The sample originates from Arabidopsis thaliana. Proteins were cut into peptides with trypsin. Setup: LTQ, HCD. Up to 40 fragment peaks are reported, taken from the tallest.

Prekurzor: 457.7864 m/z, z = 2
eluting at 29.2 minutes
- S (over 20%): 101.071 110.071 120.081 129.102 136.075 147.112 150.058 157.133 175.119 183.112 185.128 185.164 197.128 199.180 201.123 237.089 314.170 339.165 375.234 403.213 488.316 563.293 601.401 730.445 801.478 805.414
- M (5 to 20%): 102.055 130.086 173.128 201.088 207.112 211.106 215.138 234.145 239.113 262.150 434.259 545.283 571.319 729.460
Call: IAELIISR
Match confidence: confident, 99%
Formula: C41H75N11O12; Theoretical neutral mass: 913.5597 Da; Precursor mass error: -1.6 ppm; Bond coverage: 7 of 7; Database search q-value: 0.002; Observed mass: 913.558 Da; Peptide ends: one end was not made by the enzyme; Stretches of unproven order: none
Explained peaks:
- imm(E), 102.06
- a2, 157.13
- int IS-CO, 173.13
- y1, 175.12
- int IS-H2O, 183.11
- b2, 185.13
- int AE, 201.09
- int IS, 201.12
- y2, 262.15
- b3, 314.17
- y3, 375.23
- y4, 488.32
- y5, 601.40
- y6, 730.45
- y7, 801.48